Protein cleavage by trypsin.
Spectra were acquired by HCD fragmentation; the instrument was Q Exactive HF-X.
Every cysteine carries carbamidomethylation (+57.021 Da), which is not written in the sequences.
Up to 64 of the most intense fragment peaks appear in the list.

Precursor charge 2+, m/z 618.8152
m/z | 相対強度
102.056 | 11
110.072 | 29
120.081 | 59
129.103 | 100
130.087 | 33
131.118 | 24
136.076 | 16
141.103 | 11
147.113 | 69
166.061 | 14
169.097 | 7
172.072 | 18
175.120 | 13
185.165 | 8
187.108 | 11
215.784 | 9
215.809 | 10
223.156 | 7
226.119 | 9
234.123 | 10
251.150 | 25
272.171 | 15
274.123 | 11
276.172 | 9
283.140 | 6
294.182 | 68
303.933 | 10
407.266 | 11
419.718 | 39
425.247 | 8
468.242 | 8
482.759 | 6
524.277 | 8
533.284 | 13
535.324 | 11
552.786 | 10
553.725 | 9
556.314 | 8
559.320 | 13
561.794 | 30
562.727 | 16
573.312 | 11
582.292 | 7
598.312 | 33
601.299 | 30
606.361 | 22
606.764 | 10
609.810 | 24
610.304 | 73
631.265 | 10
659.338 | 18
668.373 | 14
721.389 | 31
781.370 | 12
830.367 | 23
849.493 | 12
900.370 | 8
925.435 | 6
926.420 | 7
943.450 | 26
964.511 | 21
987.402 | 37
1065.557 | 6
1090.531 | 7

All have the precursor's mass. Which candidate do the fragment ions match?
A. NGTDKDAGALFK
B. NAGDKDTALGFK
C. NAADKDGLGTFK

(A)

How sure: 0.99
Assigned peaks: [(147.113, "y1 +K"), (294.182, "y2 +F"), (407.266, "y3 +L"), (535.324, "y5 +GA"), (606.361, "y6 +A"), (721.389, "y7 +D"), (425.247, "y8²⁺ +K"), (964.511, "y9 +D"), (482.759, "y9²⁺"), (1065.557, "y10 +T"), (533.284, "y10²⁺"), (561.794, "y11²⁺ +G"), (172.072, "b2 +NG"), (631.265, "b6"), (830.367, "b9 +AGA"), (943.450, "b10 +L"), (129.103, "y1-H2O"), (130.087, "y1-NH3"), (276.172, "y2-H2O"), (524.277, "y10-H2O²⁺"), (552.786, "y11-H2O²⁺"), (925.435, "b10-H2O"), (926.420, "b10-NH3"), (609.810, "precursor-H2O²⁺"), (610.304, "precursor-NH3²⁺"), (120.081, "imm F")]